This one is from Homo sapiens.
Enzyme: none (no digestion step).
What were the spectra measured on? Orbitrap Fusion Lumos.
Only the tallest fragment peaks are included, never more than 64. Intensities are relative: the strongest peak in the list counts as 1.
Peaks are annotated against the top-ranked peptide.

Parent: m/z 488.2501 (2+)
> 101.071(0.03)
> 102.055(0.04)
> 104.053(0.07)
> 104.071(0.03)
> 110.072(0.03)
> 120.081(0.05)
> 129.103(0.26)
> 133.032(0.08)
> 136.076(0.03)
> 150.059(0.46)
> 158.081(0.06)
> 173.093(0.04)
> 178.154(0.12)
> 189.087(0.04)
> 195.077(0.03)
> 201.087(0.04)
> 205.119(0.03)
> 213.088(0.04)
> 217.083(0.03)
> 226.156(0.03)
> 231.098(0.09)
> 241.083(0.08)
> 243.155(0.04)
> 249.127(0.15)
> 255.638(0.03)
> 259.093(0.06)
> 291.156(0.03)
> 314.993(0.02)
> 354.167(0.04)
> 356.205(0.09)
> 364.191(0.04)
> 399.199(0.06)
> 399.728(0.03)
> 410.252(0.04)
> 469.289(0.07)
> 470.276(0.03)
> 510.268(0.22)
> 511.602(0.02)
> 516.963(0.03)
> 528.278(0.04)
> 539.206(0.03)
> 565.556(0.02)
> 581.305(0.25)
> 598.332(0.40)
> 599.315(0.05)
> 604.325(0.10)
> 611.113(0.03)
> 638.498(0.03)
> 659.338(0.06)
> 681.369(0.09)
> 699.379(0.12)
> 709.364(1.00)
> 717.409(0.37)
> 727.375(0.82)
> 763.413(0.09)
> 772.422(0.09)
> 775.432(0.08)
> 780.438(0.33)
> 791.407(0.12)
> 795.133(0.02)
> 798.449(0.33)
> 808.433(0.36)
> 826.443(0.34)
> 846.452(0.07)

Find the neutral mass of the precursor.
Computed: 974.486 Da. Method: (m/z − 1.00728) × 2.

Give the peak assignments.
709.364,b6-H2O
727.375,b6
150.059,y1
717.409,y6
808.433,b7-H2O
826.443,b7
798.449,a7
581.305,b5-H2O
510.268,b4-H2O
249.127,y2
699.379,a6
604.325,y5
231.098,a2
356.205,internal RAQ
241.083,b2-H2O
104.053,imm(M)
846.452,y7
469.289,internal LRAQ
259.093,b2
599.315,b5
102.055,a1
364.191,b6^2
528.278,b4
354.167,b3-H2O
291.156,b5-H2O^2
101.071,imm(Q)
255.638,b4-H2O^2
470.276,internal ELRA

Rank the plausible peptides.
EELRAQVM (0.99)

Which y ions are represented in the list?
y1, y2, y5, y6 and y7.

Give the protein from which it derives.
Eukaryotic translation initiation factor 5B (EIF5B, O60841), residues 854 to 861.

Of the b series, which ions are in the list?
b2, b4, b5, b6 and b7.